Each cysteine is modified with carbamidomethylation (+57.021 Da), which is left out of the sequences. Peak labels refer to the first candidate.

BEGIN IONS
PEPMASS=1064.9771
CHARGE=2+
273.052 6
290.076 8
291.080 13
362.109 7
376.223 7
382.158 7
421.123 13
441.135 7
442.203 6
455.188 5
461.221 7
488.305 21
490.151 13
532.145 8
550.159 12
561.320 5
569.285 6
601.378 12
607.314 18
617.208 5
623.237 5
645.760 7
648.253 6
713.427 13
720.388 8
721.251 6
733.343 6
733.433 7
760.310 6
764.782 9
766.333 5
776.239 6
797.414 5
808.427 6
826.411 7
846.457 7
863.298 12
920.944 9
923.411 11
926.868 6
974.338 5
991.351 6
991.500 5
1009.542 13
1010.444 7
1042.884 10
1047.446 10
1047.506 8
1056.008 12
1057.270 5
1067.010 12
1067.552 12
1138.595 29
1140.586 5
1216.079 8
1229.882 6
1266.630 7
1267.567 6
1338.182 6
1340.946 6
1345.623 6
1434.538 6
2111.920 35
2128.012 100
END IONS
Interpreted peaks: y4 = 488.31, y5 = 601.38, y7 = 846.46, y8 = 1009.54, y9 = 1138.60, y10 = 1266.63, b2 = 290.08, b3 = 421.12, b4 = 550.16, b7 = 863.30, b8 = 991.35, b4-H2O = 532.15, b8-NH3 = 974.34, int(AQNQ) = 442.20
Leading candidate: CEMEAQNQEYNMLLDIK, 0.90
Modifications: only the fixed ones
Calculated mass: 2127.9275 Da
Explained intensity: 24%
Cleavages seen: 9 of 16
Protein's organism: Mus musculus
Residues the ladder does not order: C1-E2, A5-N7, N11-M12, L14-K17

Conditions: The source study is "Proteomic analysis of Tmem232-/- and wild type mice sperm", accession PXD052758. Taxonomy: Mus musculus. Conditions of this sample: material: sperm from caudal epididymis; time: 8 weeks old; multiplexed genotypes: Tmem232 knockout and wild type. Digested with trypsin. Measured on timsTOF Pro. These are deconvoluted peaks, so an ion of higher charge, the precursor included, can appear at its 1+ m/z.